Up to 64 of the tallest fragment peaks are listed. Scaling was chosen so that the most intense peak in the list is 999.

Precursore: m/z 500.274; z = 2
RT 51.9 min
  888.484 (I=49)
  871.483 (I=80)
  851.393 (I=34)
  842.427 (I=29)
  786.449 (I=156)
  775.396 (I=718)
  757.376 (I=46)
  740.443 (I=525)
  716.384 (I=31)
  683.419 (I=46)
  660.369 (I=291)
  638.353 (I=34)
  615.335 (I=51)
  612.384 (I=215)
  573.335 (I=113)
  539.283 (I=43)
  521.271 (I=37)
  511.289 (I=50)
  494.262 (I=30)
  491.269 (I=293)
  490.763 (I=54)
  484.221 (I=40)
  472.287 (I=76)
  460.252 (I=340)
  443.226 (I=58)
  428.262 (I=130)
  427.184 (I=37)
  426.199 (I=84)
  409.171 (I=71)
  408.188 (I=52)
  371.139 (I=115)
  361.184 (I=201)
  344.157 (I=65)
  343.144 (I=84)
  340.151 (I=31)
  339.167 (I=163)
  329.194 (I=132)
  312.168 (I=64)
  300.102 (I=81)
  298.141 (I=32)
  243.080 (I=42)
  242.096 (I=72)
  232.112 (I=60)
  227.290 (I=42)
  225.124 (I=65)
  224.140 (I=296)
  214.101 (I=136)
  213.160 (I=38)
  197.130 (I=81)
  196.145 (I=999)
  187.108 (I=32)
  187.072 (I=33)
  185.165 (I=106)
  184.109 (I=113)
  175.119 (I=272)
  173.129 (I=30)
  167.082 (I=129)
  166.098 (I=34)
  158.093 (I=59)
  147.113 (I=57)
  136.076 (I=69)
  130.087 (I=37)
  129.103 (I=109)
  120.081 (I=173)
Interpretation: QMGALAVGPR (confidence 0.99)
Mods: none
Theoretical neutral mass: 998.5331 Da
Share of listed intensity explained: 28%
Bond coverage: 7 of 9
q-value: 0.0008
Peak annotations:
175.119,y1
329.194,y3
428.262,y4
612.384,y6
683.419,y7
740.443,y8
871.483,y9
158.093,y1-NH3
312.168,y3-NH3
242.096,b2-H2O
243.080,b2-NH3
300.102,b3-NH3
371.139,b4-NH3
484.221,b5-NH3
232.112,a2
491.269,prec-H2O++

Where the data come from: In terms of species, the sample is from Arabidopsis thaliana. Recorded for this sample: strain: Col-0; material: seedlings, 7-day-old; extract: streptavidin pull-down of biotinylated proteins, on-bead trypsin digest. Cleavage enzyme: trypsin. The fragmentation method was HCD, and the measurements were made on Orbitrap Exploris 480.